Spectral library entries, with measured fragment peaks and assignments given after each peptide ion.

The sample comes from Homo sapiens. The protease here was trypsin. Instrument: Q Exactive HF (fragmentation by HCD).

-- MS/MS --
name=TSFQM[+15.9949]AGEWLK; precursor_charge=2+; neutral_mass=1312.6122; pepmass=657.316
Ion m/z,abundance,Ion
101.072,184,imm Q
102.056,106,imm E
110.072,429,
120.082,999,imm F
129.103,395,y1-H2O+
130.087,270,y1-NH3+
131.082,234,
136.076,334,
147.114,512,y1+
157.134,222,
159.077,350,
159.092,105,imm W
161.093,190,a2+
165.103,105,
175.120,197,
185.093,100,
185.129,170,
185.166,132,
187.072,188,
189.088,205,b2+
197.130,108,
199.181,784,
201.124,109,
207.114,121,
213.088,150,
214.155,126,
215.139,125,
227.176,991,
242.151,146,
244.094,117,
244.166,108,
246.183,156,
249.099,262,
260.197,167,y2+
267.110,325,
274.188,148,
276.134,170,
303.176,240,
318.146,157,b3-H2O+
320.135,167,
338.147,238,
418.206,195,
446.280,160,y3+
517.281,123,
588.315,130,
614.354,950,
632.346,208,y5+
659.349,204,
703.384,330,y6+
727.441,419,
730.341,311,
751.445,179,
786.419,208,y7-CH4SO+
845.362,102,
850.419,325,y7+
864.526,156,
887.461,139,
897.452,127,
961.449,131,y8-NH3+
977.609,149,
978.485,108,y8+
1048.649,247,
1061.541,98,
1136.530,130,
Reliability: 0.99

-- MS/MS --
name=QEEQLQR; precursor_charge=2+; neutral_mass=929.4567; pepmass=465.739
Ion m/z,abundance,Ion
101.072,338,a1+
102.056,357,imm E
110.072,688,
112.088,300,imm R-NH3
115.087,90,
120.081,288,
128.071,101,
129.067,185,
129.103,672,
130.087,437,
136.076,300,
147.113,849,
158.093,193,y1-NH3+
173.092,100,
173.129,139,
175.120,999,y1+
185.165,83,
187.144,124,
195.076,179,
197.128,122,
201.100,114,
201.124,115,
212.103,287,
212.526,96,
213.088,160,
218.151,102,
219.115,567,
232.140,84,
240.098,246,b2-H2O+
241.083,348,b2-NH3+
246.182,218,
247.111,177,
253.087,131,
258.108,144,b2+
283.110,108,
286.153,199,y2-NH3+
288.203,103,
294.149,105,
294.664,120,
303.179,388,y2+
346.181,204,
369.140,124,b3-H2O+
370.129,114,b3-NH3+
373.198,113,
408.686,139,
416.255,330,y3+
421.221,349,
433.234,150,
448.228,165,
456.732,975,prec-H2O++
460.285,124,
472.250,98,
527.300,178,y4-NH3+
544.322,338,y4+
558.258,435,
586.289,100,
608.784,299,
618.352,100,
619.359,136,
638.326,91,
655.350,98,y5-H2O+
673.365,458,y5+
802.403,127,y6+
816.368,126,
Reliability: 0.99

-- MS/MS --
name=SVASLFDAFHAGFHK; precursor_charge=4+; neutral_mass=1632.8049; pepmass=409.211
Ion m/z,abundance,Ion
101.071,36,
109.065,43,
110.072,292,imm H
113.060,52,
115.076,44,
116.071,39,
120.071,41,
120.081,999,imm F
123.081,117,
129.103,88,y1-H2O+
130.087,41,y1-NH3+
138.066,45,
139.076,61,
147.113,81,y1+
159.077,64,internal-AS
159.113,256,a2+
166.062,175,
166.087,76,
169.086,45,
172.601,54,
173.128,52,
175.120,35,
183.100,54,
185.164,39,
187.108,147,b2+
191.118,60,
227.176,89,
253.671,40,
254.151,31,
255.170,29,
258.145,67,b3+
263.102,32,internal-FD
266.160,41,y2-H2O+
267.125,119,
284.172,38,y2+
285.135,77,internal-FH
295.119,364,
299.671,41,
299.703,32,
300.198,86,
313.130,185,
321.169,47,
326.241,29,
327.167,93,b4-H2O+
334.137,31,internal-FDA
345.176,69,b4+
348.684,87,y6++
349.165,50,
356.172,31,internal-AFH
373.167,41,
373.220,62,
391.176,59,
413.198,37,
422.238,51,
440.253,40,b5-H2O+
457.733,65,y8++
488.260,44,y4+
506.246,43,y9-H2O++
515.250,93,y9++
515.745,38,
559.298,96,y5+
588.779,63,y10++
599.387,90,
696.358,66,y6+
Reliability: 0.99

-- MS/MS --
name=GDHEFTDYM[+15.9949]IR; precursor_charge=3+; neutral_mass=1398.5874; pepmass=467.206
Ion m/z,abundance,Ion
101.072,171,
102.056,137,imm E
110.072,500,imm H
120.081,651,imm F
129.067,80,
129.103,364,
130.066,64,
130.087,248,
136.076,999,imm Y
141.103,117,
143.119,75,
147.113,436,
159.091,71,
166.063,69,
166.087,131,
175.120,388,y1+
181.109,85,
183.112,72,
183.150,78,
187.145,538,
192.078,97,
197.129,73,
201.124,197,
209.104,358,
215.140,148,
223.109,97,
226.156,113,
245.093,278,
249.161,197,
251.103,76,
260.198,120,
272.176,72,
279.619,93,
288.204,218,y2+
307.632,67,
310.114,94,b3+
310.175,74,
312.179,330,
322.189,85,
360.122,62,
371.242,158,y3-CH4SO+
400.270,102,
427.206,61,
435.238,210,y3+
439.159,180,b4+
445.263,104,
534.307,220,y4-CH4SO+
542.294,59,
574.274,63,
586.226,97,b5+
598.307,125,y4+
636.378,90,
649.335,155,y5-CH4SO+
657.357,240,
675.346,75,
684.309,79,
685.445,82,
686.443,155,
690.400,78,
713.330,108,y5+
720.436,92,
767.395,89,
802.299,69,b7+
977.533,315,
Reliability: 0.99

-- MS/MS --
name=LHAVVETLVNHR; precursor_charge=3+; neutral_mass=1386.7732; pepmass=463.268
Ion m/z,abundance,Ion
102.056,79,imm E
110.072,999,imm H
115.087,77,
120.081,244,
129.103,130,
130.087,75,
136.076,108,
138.067,75,
143.118,50,
147.113,168,
166.062,65,
171.114,66,
175.120,180,y1+
185.165,46,
195.089,61,
198.124,49,
201.124,42,
218.151,65,
223.156,41,a2+
226.120,146,
232.142,64,
234.125,49,
251.104,108,
251.151,119,b2+
273.135,405,
294.183,123,
297.157,71,
301.130,369,
312.181,77,y2+
322.188,70,b3+
324.709,108,
354.155,96,
360.031,83,
365.224,40,
372.166,57,
406.736,45,
421.259,65,b4+
425.256,68,
426.220,135,y3+
430.088,51,
433.206,53,
442.279,202,
446.214,92,
454.761,51,
455.756,80,
485.255,42,
520.325,65,b5+
525.291,207,y4+
532.310,44,
551.359,49,
555.363,120,
626.401,753,
631.377,51,
638.375,70,y5+
648.414,61,
649.368,43,b6+
702.417,208,
732.393,102,
739.425,75,y6+
750.421,45,b7+
789.465,583,
813.453,68,
830.476,90,
868.470,42,y7+
Reliability: 0.99